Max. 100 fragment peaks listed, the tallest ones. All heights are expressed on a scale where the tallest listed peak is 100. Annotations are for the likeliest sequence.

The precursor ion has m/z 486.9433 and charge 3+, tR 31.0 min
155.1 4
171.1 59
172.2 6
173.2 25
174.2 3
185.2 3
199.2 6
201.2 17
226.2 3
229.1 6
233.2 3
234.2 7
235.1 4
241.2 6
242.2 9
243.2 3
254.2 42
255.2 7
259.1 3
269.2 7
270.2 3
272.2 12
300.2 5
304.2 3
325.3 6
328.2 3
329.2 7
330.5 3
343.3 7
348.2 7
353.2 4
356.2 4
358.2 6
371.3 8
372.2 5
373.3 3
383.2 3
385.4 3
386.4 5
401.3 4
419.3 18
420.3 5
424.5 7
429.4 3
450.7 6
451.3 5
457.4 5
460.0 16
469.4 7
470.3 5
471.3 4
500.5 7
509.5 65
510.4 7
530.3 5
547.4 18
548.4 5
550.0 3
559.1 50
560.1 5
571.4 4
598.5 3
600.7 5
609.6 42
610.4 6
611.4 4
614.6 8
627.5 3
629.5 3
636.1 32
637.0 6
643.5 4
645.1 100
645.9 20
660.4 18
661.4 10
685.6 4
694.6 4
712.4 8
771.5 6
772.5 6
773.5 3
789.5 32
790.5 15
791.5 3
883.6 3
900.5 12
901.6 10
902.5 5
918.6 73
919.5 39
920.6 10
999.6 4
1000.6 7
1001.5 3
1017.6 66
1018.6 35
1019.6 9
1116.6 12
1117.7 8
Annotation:
y2 234.2
y3 348.2
y4 419.3
y5 547.4
y6 660.4
y7 789.5
y8 918.6
y8^2 460.0
y9 1017.6
y9^2 509.5
y10 1116.6
y10^2 559.1
y11^2 609.6
y12^2 645.1
b2 171.1
b3 242.2
b4 343.3
y6-NH3 643.5
y8-H2O 900.5
y4 iso1 420.3
y5 iso1 548.4
y6 iso1 661.4
y7 iso1 790.5
y8 iso1 919.5
y9 iso1 1018.6
y10 iso1 1117.7
Putative IDs:
1. AVATVVEELKANSK: near certain
Modified residues: none
Chemical formula: C63H111N17O22
Calculated monoisotopic mass: 1457.8090 Da
Share of listed intensity explained: 60%
Bonds covered: 11 of 13
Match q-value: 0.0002
Neutral mass: 1457.808 Da

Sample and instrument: Conditions of this sample: organism: enrichment culture (Acetobacterium wieringae and Comamonas sp.); material: cells; medium: H2/bicarbonate minimal medium; treatment: no isoprene; time: 10 days. Proteolytic enzyme: trypsin. The mass spectrometer used was Orbitrap Fusion Lumos, with HCD as the fragmentation method. MS2 resolution: low (0.5 m/z tolerance).